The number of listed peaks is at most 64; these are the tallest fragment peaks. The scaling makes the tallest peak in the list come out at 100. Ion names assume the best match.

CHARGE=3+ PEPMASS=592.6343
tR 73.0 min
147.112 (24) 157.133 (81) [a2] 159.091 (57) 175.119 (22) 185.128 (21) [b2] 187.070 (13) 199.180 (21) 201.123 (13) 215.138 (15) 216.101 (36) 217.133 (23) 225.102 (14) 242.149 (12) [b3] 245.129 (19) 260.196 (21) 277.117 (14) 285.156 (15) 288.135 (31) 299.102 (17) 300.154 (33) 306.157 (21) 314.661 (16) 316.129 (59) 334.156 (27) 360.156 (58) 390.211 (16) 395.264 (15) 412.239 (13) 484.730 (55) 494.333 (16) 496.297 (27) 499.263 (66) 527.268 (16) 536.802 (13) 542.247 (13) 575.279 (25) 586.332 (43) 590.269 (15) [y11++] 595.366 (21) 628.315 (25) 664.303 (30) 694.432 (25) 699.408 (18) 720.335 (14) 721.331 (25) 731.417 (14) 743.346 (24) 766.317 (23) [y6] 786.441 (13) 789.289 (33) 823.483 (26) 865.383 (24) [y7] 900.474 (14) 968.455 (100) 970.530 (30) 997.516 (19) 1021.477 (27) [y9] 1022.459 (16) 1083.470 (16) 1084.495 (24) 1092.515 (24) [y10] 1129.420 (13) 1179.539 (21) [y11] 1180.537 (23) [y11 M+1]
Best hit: AIGELLSAGVVDQHETH
Estimated confidence: probable, 90%
Elemental formula: C76H122N22O27; Calculated monoisotopic mass: 1774.8850 Da; Precursor error: -2.2 ppm; Protein's organism: Homo sapiens; Observed mass: 1774.881 Da; Residues the ladder does not order: A1-I2, E4-L6, G9-V10, D12-H17

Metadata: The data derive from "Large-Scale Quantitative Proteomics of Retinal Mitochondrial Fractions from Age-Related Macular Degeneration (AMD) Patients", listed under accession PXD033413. Species: Homo sapiens. Conditions of this sample: material: retinal pigment epithelium, organelle-enriched fraction; clinical group: no AMD (Minnesota Grading System stage 1). The enzyme used for digestion was trypsin. Source instrument: Orbitrap Fusion Lumos.